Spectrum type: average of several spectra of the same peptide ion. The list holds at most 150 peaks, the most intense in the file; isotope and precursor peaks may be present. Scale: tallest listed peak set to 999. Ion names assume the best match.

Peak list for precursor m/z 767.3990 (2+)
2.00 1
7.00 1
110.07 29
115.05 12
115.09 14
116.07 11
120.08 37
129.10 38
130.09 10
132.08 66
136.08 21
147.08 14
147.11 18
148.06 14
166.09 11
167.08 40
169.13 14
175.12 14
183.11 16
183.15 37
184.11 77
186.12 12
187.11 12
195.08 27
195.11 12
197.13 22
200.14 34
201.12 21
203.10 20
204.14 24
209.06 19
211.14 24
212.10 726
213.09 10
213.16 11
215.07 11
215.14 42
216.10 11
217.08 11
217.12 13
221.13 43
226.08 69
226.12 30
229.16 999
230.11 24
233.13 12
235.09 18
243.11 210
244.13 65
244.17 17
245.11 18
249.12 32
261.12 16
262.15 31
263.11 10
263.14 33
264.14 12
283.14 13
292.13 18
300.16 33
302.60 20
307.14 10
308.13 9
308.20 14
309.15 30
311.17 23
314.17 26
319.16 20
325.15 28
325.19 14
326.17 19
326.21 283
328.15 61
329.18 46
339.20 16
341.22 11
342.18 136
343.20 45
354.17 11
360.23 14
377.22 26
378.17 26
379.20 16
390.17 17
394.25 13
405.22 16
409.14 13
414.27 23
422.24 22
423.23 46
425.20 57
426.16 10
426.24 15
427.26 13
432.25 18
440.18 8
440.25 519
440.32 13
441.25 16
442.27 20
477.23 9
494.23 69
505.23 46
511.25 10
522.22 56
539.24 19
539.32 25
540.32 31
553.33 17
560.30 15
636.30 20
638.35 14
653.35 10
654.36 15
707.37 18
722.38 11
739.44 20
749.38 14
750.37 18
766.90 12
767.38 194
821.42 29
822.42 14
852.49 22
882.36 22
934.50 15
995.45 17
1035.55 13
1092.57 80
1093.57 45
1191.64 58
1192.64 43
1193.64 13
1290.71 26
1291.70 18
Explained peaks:
147.11 y1 +K
204.14 y2 +G
319.16 y3 +D
432.25 y4 +L
560.30 y5 +Q
707.37 y6 +F
821.42 y7 +N
934.50 y8 +I
1035.55 y9 +T
1092.57 y10 +G
1191.64 y11 +V
1290.71 y12 +V
129.10 y1-H2O
130.09 y1-NH3
186.12 y2-H2O
187.11 y2-NH3
226.08 b2-H2O
325.15 b3-H2O
425.20 b4-NH3
216.10 a2
120.08 F immonium
822.42 y7 13C
1093.57 y10 13C
1192.64 y11 13C
1193.64 y11 13C2
1291.70 y12 13C
Peptide call: N[+0.9840]QVVGTINFQLDGK
Posterior probability: 90%
Other candidates: nothing close
Formula: C67H108N18O23
Theoretical neutral mass: 1532.7835 Da
Bonds covered: 12 of 13

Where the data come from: The sample analysed here came from Escherichia coli. Fragmentation mode: HCD.